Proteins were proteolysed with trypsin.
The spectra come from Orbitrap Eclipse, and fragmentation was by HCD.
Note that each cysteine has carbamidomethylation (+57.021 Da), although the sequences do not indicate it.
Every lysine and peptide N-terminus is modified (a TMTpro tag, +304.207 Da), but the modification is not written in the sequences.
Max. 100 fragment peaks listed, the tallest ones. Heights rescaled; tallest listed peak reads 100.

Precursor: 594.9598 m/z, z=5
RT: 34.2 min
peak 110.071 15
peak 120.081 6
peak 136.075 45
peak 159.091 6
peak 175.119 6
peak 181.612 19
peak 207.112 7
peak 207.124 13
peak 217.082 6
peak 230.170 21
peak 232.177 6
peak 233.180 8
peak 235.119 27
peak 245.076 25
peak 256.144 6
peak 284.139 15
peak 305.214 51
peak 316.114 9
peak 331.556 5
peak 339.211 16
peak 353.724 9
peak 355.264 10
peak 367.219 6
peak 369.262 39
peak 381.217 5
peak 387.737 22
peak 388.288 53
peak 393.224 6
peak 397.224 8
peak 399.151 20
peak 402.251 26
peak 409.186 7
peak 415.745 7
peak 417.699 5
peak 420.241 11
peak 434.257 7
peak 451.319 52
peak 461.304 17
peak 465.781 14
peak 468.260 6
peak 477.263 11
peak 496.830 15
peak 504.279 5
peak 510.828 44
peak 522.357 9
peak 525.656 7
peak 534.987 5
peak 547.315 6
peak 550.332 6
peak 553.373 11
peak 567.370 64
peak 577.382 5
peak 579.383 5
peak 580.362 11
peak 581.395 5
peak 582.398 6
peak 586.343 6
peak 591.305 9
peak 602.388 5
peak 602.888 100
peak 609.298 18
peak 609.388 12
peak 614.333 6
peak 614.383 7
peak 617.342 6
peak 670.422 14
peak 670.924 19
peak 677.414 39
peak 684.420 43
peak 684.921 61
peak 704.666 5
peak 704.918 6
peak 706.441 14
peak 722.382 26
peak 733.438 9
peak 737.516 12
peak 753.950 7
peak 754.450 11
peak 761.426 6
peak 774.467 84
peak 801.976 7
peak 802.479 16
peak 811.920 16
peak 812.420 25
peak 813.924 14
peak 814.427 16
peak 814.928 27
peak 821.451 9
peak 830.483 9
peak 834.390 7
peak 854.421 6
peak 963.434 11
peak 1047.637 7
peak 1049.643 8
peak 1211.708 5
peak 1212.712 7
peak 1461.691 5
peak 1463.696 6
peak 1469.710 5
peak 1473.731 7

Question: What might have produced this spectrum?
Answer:
* KPWLAYPHYKPPEK (99%)

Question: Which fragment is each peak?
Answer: H immonium at 110.071, Y immonium at 136.075, W immonium at 159.091, cleaved tag at 305.214, y3 2+ at 339.211, b1 2+ at 369.262, y4 2+ at 387.737, internal PWL at 397.224, y1 at 451.319, internal PWLA at 468.260, b3 2+ at 510.828, b4 2+ at 567.370, y2 at 580.362, b5 2+ at 602.888, y3 at 677.414, b6 2+ at 684.420, b6 2+ iso1 at 684.921, b1 at 737.516, y7 2+ at 753.950, y7 2+ iso1 at 754.450, y4 at 774.467, y8 2+ at 802.479, internal PHYK at 830.483